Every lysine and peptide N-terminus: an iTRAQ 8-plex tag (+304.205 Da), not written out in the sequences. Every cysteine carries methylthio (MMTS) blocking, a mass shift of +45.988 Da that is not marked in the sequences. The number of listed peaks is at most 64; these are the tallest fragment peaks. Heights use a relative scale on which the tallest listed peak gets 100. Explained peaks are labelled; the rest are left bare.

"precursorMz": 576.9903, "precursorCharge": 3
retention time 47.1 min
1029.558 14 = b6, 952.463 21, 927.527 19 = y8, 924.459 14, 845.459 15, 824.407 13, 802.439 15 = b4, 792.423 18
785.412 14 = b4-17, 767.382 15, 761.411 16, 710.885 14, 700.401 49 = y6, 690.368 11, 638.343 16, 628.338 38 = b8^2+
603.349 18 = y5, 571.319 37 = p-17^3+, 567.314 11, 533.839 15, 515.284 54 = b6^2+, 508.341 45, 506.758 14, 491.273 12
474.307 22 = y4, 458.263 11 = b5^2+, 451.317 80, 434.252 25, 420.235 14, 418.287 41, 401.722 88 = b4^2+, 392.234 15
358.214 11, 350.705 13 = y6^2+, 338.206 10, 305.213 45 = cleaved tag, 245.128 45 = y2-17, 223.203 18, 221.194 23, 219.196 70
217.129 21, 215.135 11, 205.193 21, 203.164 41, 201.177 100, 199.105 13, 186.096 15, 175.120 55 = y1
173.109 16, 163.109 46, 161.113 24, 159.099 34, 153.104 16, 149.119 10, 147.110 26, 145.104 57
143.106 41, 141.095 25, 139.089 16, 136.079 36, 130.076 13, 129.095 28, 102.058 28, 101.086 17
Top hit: REPDLNPELVSR (confidence 99%)
Molecular formula: C67[13C]7H125N22[15N]O24; Theoretical neutral mass: 1727.9473 Da; Precursor error: +1.0 ppm; Bond coverage: 6 of 11; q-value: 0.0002

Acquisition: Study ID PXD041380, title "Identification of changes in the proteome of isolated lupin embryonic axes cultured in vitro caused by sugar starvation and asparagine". The study covers Lupinus albus and Lupinus mutabilis. The study asks how sugar starvation and asparagine feeding change the proteome of lupin embryonic axes, with a focus on lipid breakdown, peroxisomes and autophagy. Embryonic axes of white lupin and Andean lupin were isolated from imbibed seeds and cultured for 96 h in the dark on Heller medium with or without 60 mM sucrose, each with or without 35 mM asparagine. Proteins were compared by multiplexed iTRAQ labelling in three independent experiments. Recorded for this sample: material: embryonic axes; time: 96 h in vitro culture; medium: Heller medium. Peptides were produced with trypsin as the protease. Instrument = Q Exactive.